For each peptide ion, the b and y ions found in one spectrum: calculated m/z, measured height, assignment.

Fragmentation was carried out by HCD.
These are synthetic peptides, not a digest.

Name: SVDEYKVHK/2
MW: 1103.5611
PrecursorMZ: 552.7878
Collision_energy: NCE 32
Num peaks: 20
147.113 480 y1
187.108 689 b2
284.172 420 y2
302.135 260 b3
337.703 20 y5^2
383.240 240 y3
402.224 60 y6^2
431.177 110 b4
459.738 400 y7^2
479.735 30 b8^2
509.272 120 y8^2
511.335 160 y4
594.241 50 b5
674.398 300 y5
722.336 20 b6
803.441 250 y6
821.404 130 b7
918.468 999 y7
958.463 200 b8
1017.536 10 y8

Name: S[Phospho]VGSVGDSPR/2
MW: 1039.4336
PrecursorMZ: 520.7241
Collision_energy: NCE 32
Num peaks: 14
175.119 60 y1
267.074 80 b2
272.172 60 y2
315.664 20 y6^2
324.096 50 b3
359.204 350 y3
387.691 20 y8^2
411.128 20 b4
474.231 130 y4
531.252 969 y5
630.321 430 y6
717.353 759 y7
774.374 999 y8
873.442 50 y9

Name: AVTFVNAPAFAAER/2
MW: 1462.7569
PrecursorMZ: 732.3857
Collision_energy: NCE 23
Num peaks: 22
171.113 100 b2
175.119 30 y1
272.160 200 b3
304.162 30 y2
375.199 60 y3
381.201 10 y7^2
419.229 330 b4
446.236 70 y4
518.297 270 b5
523.275 50 y10^2
593.304 40 y5
596.809 100 y11^2
632.340 80 b6
647.333 250 y12^2
664.341 20 y6
703.377 240 b7
761.394 999 y7
832.431 310 y8
946.474 909 y9
1045.542 320 y10
1192.611 100 y11
1293.659 60 y12